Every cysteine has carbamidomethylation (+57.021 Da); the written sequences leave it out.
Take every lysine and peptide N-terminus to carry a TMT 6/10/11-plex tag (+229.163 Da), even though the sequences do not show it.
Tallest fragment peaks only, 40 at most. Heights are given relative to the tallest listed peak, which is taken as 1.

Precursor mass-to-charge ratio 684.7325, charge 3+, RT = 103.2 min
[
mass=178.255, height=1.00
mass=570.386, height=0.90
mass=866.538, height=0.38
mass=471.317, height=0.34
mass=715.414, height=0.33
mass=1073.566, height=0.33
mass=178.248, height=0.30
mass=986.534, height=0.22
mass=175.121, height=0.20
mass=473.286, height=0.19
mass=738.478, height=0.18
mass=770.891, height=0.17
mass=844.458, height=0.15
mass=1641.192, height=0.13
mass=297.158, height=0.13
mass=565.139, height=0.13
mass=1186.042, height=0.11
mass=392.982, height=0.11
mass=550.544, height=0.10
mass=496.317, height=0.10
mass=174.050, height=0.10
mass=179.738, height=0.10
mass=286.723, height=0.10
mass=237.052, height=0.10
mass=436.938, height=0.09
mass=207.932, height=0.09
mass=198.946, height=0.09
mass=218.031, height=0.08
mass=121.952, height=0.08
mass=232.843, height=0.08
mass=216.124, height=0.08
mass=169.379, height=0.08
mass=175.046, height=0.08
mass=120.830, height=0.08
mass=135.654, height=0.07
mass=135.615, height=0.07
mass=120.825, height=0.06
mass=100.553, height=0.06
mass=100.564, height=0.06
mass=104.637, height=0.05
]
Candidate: IQVPAQISAAELEAQVR
Confidence: 0.99
Elemental formula: C87[13C]4H155N24[15N]O28; Calculated monoisotopic mass: 2051.1578 Da; Mass error: +8.7 ppm; Intensity explained: 47%; Protein: Leucine--tRNA ligase (leuS, B8FUR3); Position in protein: 781-797
Annotation:
[
mass=178.255, height=1.00 n/a
mass=570.386, height=0.90 b3
mass=866.538, height=0.38 b6
mass=471.317, height=0.34 b2
mass=715.414, height=0.33 y6
mass=1073.566, height=0.33 y10
mass=178.248, height=0.30 n/a
mass=986.534, height=0.22 y9
mass=175.121, height=0.20 y1
mass=473.286, height=0.19 y4
mass=738.478, height=0.18 b5
mass=770.891, height=0.17 n/a
mass=844.458, height=0.15 y7
mass=1641.192, height=0.13 n/a
mass=297.158, height=0.13 internal PAQ
mass=565.139, height=0.13 n/a
mass=1186.042, height=0.11 n/a
mass=392.982, height=0.11 n/a
mass=550.544, height=0.10 n/a
mass=496.317, height=0.10 n/a
mass=174.050, height=0.10 n/a
mass=179.738, height=0.10 n/a
mass=286.723, height=0.10 n/a
mass=237.052, height=0.10 n/a
mass=436.938, height=0.09 n/a
mass=207.932, height=0.09 n/a
mass=198.946, height=0.09 n/a
mass=218.031, height=0.08 n/a
mass=121.952, height=0.08 n/a
mass=232.843, height=0.08 n/a
mass=216.124, height=0.08 n/a
mass=169.379, height=0.08 n/a
mass=175.046, height=0.08 n/a
mass=120.830, height=0.08 n/a
mass=135.654, height=0.07 n/a
mass=135.615, height=0.07 n/a
mass=120.825, height=0.06 n/a
mass=100.553, height=0.06 n/a
mass=100.564, height=0.06 n/a
mass=104.637, height=0.05 n/a
]

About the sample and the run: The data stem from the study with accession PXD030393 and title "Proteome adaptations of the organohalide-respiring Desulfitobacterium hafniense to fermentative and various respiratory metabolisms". Sample from Desulfitobacterium hafniense DCB-2. Conditions of this sample: strain: DCB-2; material: cells; extract: OFF-Gel peptide fraction; fraction: 03. Protease used: trypsin. Note that the data were acquired on Orbitrap Fusion Lumos with HCD fragmentation.